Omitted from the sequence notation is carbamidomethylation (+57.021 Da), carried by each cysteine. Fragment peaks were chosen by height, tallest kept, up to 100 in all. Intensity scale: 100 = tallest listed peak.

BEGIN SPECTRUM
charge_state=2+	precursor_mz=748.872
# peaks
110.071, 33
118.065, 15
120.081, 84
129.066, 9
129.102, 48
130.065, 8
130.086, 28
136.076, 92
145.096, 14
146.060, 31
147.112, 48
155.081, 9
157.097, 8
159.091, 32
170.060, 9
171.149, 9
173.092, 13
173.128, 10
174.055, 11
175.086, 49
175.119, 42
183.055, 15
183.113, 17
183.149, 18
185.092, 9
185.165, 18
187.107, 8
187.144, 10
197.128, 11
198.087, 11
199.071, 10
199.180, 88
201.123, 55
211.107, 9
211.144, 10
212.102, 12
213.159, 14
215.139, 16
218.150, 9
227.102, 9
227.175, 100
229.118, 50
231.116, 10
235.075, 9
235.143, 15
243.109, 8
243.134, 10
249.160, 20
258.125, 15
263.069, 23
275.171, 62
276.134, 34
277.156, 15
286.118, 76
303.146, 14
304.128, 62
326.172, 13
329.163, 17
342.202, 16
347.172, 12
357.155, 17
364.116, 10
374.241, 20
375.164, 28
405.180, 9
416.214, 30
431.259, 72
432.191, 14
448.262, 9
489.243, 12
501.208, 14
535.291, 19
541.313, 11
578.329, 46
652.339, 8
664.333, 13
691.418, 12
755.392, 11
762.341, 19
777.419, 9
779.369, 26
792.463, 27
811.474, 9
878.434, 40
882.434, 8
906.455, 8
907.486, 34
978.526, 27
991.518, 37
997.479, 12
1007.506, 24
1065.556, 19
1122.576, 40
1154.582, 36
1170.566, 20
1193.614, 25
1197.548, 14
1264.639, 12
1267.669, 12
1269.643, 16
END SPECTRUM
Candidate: W(+15.99)TAGSADTLFGVGAK
Confidence: 0.70
Lower-ranked matches: anything else (0.30)
Observed mass: 1495.729 Da
What each peak is: y1 +K (147.112) | y2 +A (218.150) | y3 +G (275.171) | y4 +V (374.241) | y5 +G (431.259) | y6 +F (578.329) | y7 +L (691.418) | y8 +T (792.463) | y9 +D (907.486) | y10 +A (978.526) | y11 +S (1065.556) | y12 +G (1122.576) | y13 +A (1193.614) | b2 +W(+15.99)T (304.128) | b3 +A (375.164) | b4 +G (432.191) | y1-H2O (129.102) | y1-NH3 (130.086) | y2-NH3 (201.123) | b2-H2O (286.118) | b3-H2O (357.155) | b5-H2O (501.208) | a1 (175.086) | a2 (276.134) | a3 (347.172) | immonium F (120.081) | immonium W (159.091)

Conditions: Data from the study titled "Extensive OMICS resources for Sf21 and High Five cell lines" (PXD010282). Species in the dataset: Spodoptera frugiperda and Trichoplusia ni. Sample details: strain: Sf21; material: cells; extract: tryptic peptides, high pH reversed-phase prefractionated; method: MaxQuant Andromeda peak list, HCD FTMS. The digest was prepared with trypsin. Where isotope peaks gave a fragment's charge, it was converted to its singly charged m/z.